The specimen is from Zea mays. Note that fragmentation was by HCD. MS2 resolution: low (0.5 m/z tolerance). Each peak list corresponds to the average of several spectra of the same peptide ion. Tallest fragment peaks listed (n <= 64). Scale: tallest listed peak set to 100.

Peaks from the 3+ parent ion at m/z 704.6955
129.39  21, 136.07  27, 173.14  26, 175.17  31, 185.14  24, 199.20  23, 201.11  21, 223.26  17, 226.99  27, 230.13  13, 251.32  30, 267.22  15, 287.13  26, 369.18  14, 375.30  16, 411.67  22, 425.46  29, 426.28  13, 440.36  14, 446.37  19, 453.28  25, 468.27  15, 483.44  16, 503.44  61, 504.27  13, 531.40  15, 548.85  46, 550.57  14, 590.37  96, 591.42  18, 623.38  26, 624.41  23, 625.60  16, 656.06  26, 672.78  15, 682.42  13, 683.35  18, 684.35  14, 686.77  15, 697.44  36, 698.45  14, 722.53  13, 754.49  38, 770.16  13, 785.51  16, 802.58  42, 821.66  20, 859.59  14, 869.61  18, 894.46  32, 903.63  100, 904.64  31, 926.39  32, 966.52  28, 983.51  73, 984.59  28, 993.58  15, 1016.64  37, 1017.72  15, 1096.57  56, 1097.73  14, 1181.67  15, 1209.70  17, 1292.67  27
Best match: HLSDPFGN[Deamidated]NLLTVISGAAER - moderate; HLSDPFGNN[Deamidated]LLTVISGAAER - very low
The site of the modification is ambiguous.
Annotated peaks, taking the likeliest candidate:
m/z 175.17: y1
m/z 375.30: y3
m/z 446.37: y4
m/z 503.44: y5
m/z 590.37: y6
m/z 802.58: y8
m/z 903.63: y9
m/z 1016.64: y10
m/z 251.32: b2
m/z 453.28: b4
m/z 697.44: b6
m/z 754.49: b7
m/z 983.51: b9
m/z 1096.57: b10
m/z 548.85: b10++
m/z 1209.70: b11
m/z 656.06: b12++
m/z 785.51: y8-NH3
m/z 821.66: y16-H2O++
m/z 966.52: b9-NH3
m/z 223.26: a2
m/z 869.61: b17++ or b8
m/z 504.27: y5 isotope
m/z 591.42: y6 isotope
m/z 698.45: b6 isotope
m/z 904.64: y9 isotope
m/z 984.59: b9 isotope
m/z 1017.72: y10 isotope
m/z 1097.73: b10 isotope